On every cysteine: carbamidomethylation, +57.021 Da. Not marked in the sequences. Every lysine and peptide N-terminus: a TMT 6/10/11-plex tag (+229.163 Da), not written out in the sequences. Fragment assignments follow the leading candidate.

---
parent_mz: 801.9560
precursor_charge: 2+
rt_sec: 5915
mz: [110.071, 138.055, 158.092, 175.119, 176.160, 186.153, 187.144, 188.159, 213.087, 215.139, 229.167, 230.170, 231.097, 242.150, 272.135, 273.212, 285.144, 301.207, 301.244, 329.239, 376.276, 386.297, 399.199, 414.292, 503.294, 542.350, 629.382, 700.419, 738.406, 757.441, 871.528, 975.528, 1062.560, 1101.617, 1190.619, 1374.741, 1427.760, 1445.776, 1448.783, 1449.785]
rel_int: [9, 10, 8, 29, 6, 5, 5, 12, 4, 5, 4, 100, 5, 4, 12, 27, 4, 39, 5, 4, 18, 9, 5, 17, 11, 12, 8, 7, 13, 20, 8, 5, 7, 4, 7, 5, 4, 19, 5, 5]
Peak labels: y1 (175.119), y4 (503.294), b1 (301.207), b2 (414.292), b3 (542.350), b4 (629.382), b5 (700.419), b6 (757.441), y1-NH3 (158.092), y2-NH3 (272.135), a1 (273.212), a2 (386.297), LT-CO internal (187.144), TE-H2O internal (213.087), LT internal (215.139), TE internal (231.097), IQ internal (242.150), intact tag (230.170)
Peptide call: AIQSAGLTETLNR
Reliability: 99%
Chemical formula: C65[13C]4H120N19[15N]O23 | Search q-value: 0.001 | Observed mass: 1601.897 Da | Residues the ladder does not order: L7-E9, T10-N12

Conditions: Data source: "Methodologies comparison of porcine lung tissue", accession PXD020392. Origin (species): Sus scrofa domesticus. Recorded for this sample: material: lung tissue; tmt mix: control and hydrogen sulfide inhalation lung samples; fraction: fraction 4. Proteolytic enzyme: trypsin. Instrument used: Orbitrap Fusion Lumos. Fragmentation used: HCD.